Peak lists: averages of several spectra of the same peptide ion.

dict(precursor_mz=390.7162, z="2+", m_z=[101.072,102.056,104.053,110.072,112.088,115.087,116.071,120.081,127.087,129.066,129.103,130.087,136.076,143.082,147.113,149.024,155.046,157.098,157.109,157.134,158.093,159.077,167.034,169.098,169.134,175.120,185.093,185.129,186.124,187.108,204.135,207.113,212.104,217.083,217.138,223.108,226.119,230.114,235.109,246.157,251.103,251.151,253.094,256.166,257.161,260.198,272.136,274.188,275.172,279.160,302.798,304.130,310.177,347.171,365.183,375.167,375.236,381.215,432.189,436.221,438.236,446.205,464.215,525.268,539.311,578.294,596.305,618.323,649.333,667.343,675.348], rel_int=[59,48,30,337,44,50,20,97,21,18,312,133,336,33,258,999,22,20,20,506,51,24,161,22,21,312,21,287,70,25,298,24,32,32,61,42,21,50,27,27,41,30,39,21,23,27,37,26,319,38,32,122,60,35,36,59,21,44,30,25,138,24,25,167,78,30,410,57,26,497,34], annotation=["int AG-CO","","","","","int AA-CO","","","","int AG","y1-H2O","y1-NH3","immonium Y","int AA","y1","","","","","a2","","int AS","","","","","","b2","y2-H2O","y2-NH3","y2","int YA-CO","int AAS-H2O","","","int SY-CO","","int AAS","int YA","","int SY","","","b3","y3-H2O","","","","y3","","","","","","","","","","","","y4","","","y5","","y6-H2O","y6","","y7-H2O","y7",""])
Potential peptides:
1. IAASYAGK, 99%
Modifications: none | Monoisotopic mass: 779.4178 Da | Intensity explained: 57%

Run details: The sample was taken from Escherichia coli. Tandem mass spectra were obtained by HCD.